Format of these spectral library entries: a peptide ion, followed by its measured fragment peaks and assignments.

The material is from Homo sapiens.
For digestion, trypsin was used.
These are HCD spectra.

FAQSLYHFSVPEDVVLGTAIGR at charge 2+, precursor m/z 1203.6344
110.072	5	imm H
120.082	5	imm F
175.120	4	y1
219.115	3	b2
232.142	7	y2
257.141	3	int(HF-CO)
285.137	8	int(HF)
301.132	7	int(YH)
330.184	5	?
345.228	4	y3
347.174	8	b3
364.190	3	int(SLY)
401.222	6	?
416.197	6	b4-H2O
416.265	6	y4
434.207	6	b4
448.201	5	int(YHF)
453.227	5	?
471.239	3	int(HFSV)
493.249	3	?
517.314	3	y5
519.298	5	a5
529.282	5	b5-H2O
547.293	6	b5
564.286	4	?
574.336	15	y6
582.297	3	?
616.292	4	?
634.304	3	?
648.320	4	?
687.420	12	y7
692.347	4	b6-H2O
693.339	3	?
710.356	6	b6
786.490	7	y8
802.396	3	?
819.420	12	a7
829.402	4	b7-H2O
847.416	30	b7
848.960	9	y16^2
849.456	12	y16^2 M+1
885.558	26	y9
930.493	3	y17^2
966.491	7	a8
976.473	3	b8-H2O
994.486	27	b8
1000.589	7	y10
1030.557	3	y19^2
1031.054	4	y19^2 M+1
1063.509	8	b9-H2O
1081.519	15	b9
1086.079	3	y20-NH3^2
1152.595	4	a10
1162.578	24	b10-H2O
1180.589	20	b10
1194.635	7	precursor-H2O^2
1195.134	13	precursor-NH3^2
1226.685	100	y12
1325.753	14	y13
1412.787	39	y14
1521.713	4	b13
1559.857	29	y15
1696.919	20	y16
1859.983	8	y17
Probability correct: 0.99

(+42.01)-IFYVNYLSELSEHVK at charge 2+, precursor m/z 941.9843
117.512	3	?
120.081	7	imm F
123.161	4	?
128.107	27	a1
136.075	10	imm Y
160.090	3	?
190.237	3	?
202.615	3	?
209.300	4	?
226.779	6	?
235.144	6	?
251.761	3	?
257.165	7	?
261.160	9	?
268.965	3	?
275.175	62	a2
283.144	4	int(FY-CO)
285.160	9	b2-H2O
303.170	100	b2
311.141	4	int(FY)
320.405	4	?
377.184	9	int(YVN)
383.238	17	y3
432.928	3	?
466.232	52	b3
512.293	6	?
517.932	4	?
565.304	10	b4
599.326	9	y5
644.694	4	?
679.357	9	b5
712.414	9	?
713.400	4	?
744.367	4	?
779.406	4	?
780.339	4	?
782.388	4	y13-NH3^2
806.458	4	?
842.428	8	?
911.816	4	?
928.472	28	y8
929.501	10	?
969.250	4	?
1029.622	4	?
1032.095	4	?
1041.556	30	y9
1042.587	12	?
1073.515	5	?
1172.586	6	?
1204.608	16	y10
1205.659	11	?
1269.814	3	?
1318.663	54	y11
1329.688	4	?
1400.750	5	?
1417.720	34	y12
1428.727	6	?
1474.631	4	?
1475.842	4	?
1563.789	4	y13-NH3
1580.783	25	y13
1581.862	20	?
1835.025	4	?
1852.594	4	?
Probability correct: 0.99

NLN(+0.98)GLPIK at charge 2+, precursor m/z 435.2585
120.081	3	?
129.103	4	y1-H2O
130.086	2	y1-NH3
147.113	7	y1
155.118	5	?
173.129	2	?
175.119	2	?
183.113	9	?
183.149	2	?
185.165	2	?
197.129	2	?
199.181	3	?
200.140	67	a2
227.176	2	?
228.135	17	b2
260.197	2	y2
324.119	3	?
357.250	18	y3
369.225	2	?
378.238	7	y7^2
383.230	3	?
385.261	5	?
418.233	11	?
426.254	4	precursor-H2O^2
426.748	6	precursor-NH3^2
470.335	2	y4
496.276	2	?
524.290	4	?
527.357	7	y5
531.289	2	?
542.265	1	?
573.397	2	?
580.829	2	?
624.373	2	?
625.359	2	y6-NH3
642.383	100	y6
644.381	11	?
743.440	4	?
755.465	5	y7
757.465	2	?
765.452	22	?
Probability correct: 0.99

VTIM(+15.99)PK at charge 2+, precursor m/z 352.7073
120.081	3	?
128.108	26	?
128.116	3	?
129.103	13	y1-H2O
136.075	14	?
138.093	2	?
143.119	3	?
147.114	9	y1
155.119	4	?
165.056	3	?
173.130	42	a2
175.120	14	?
177.104	3	?
180.104	15	?
182.084	3	?
183.114	4	b2-H2O
187.109	3	?
187.146	40	?
197.130	5	?
200.141	5	?
201.125	18	b2
215.141	5	?
226.157	14	y2-H2O
239.091	49	?
239.141	4	?
239.164	86	?
244.168	100	y2
254.153	4	?
261.128	4	?
272.138	3	?
276.114	11	?
289.164	8	?
295.013	20	?
298.181	3	?
302.173	3	?
305.994	18	?
308.165	3	?
315.943	3	?
317.858	11	?
327.205	12	y3-CH4SO
334.170	3	?
341.194	3	?
341.525	3	?
343.212	5	?
362.177	15	int(TIM(+15.99))
379.227	13	?
391.204	33	y3
399.226	3	?
408.245	3	?
414.746	17	?
426.251	27	?
440.290	19	y4-CH4SO
490.247	19	?
503.302	3	?
504.289	58	y4
524.318	3	?
541.340	59	y5-CH4SO
546.669	3	?
551.321	3	?
571.365	3	?
605.338	100	y5
615.320	4	?
630.595	3	?
641.346	3	?
Probability correct: 0.99

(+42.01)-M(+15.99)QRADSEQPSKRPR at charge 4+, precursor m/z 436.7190
101.070	2	imm Q
102.055	2	imm E
148.042	2	?
157.106	1	y1-H2O
162.058	2	a1
190.052	25	b1
190.946	2	?
205.610	2	?
237.609	1	b3^2
240.928	5	?
268.140	1	?
272.170	1	y2
285.167	2	int(QR)
290.129	2	?
298.642	4	?
358.925	2	?
362.224	2	?
370.729	25	y6^2
376.837	4	?
405.958	2	?
406.207	1	?
407.459	1	?
410.215	6	b3-CH4SO
410.466	5	?
411.959	2	?
412.209	3	?
412.455	1	?
413.201	1	?
416.216	5	?
416.462	24	?
416.712	17	?
417.454	2	?
420.227	2	?
420.718	47	precursor-CH4SO^4
420.968	43	precursor-CH4SO^4 M+1
425.752	3	y7-H2O^2
426.247	7	y7-NH3^2
434.758	10	y7^2
471.230	4	int(QRAD)
474.213	2	b3
476.253	8	y12^3
490.272	1	y8-H2O^2
499.280	7	y8^2
507.261	5	?
512.936	15	?
513.266	24	?
518.939	100	y13^3
522.265	3	?
534.281	2	y9-NH3^2
542.795	14	y9^2
600.309	6	y10^2
635.826	5	y11^2
660.273	2	b5
687.304	3	?
699.855	1	?
723.422	1	y6-NH3
740.456	2	y6
747.301	2	b6
876.350	2	b7
Probability correct: 0.99